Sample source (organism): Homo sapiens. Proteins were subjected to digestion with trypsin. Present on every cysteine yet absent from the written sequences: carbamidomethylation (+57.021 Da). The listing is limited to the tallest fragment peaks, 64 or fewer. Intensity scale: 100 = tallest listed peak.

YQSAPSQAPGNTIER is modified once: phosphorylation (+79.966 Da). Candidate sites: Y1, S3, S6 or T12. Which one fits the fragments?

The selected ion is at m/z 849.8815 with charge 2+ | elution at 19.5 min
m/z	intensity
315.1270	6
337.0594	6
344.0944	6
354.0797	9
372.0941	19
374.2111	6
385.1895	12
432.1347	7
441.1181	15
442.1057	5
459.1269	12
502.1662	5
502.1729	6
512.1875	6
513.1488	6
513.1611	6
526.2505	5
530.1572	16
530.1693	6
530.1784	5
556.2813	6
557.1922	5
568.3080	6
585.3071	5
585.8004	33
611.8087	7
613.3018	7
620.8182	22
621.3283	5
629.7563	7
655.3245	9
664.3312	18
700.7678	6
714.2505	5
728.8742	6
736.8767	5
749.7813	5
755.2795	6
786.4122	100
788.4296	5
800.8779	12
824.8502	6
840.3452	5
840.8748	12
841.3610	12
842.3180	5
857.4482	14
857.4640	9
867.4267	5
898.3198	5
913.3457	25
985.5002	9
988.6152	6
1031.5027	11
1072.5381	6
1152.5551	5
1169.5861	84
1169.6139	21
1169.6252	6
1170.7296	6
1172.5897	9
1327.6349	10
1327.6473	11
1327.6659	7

Modification at Y1 explains b2+ at 372.0941, y13++ at 664.3312 and y13+ at 1327.6659; modification at S3 does not. There is a fit between b2+ at 372.0941, y12++ at 620.8182 and y11+ at 1169.5861 and Y1, and none between b2+ at 372.0941, y12++ at 620.8182 and y11+ at 1169.5861 and S6. On the basis of y7+ at 786.4122, b8+ at 913.3457 and y11+ at 1169.5861, the site that fits is Y1, not T12. The site is Y1, and the peptide is written Y[+79.9663]QSAPSQAPGNTIER.

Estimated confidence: firm
Matched peaks: 786.4122 y7+, 1169.5861 y11+, 913.3457 b8+, 620.8182 y12++, 372.0941 b2+, 664.3312 y13++, 441.1181 b3-H2O+, 857.4482 y8+, 800.8779 prec-H3PO4++, 385.1895 y7-NH3++, 841.3610 prec-NH3++, 459.1269 b3+, 840.8748 prec-H2O++, 655.3245 y13-H2O++, 354.0797 b2-H2O+, 985.5002 y9+, 611.8087 y12-H2O++, 1327.6659 y13+, 502.1729 a4+, 1072.5381 y10+, 530.1693 b4+, 344.0944 a2+, 1152.5551 y11-NH3+, 842.3180 b7+, 714.2505 b6+, 585.3071 y11++, 442.1057 b3-NH3+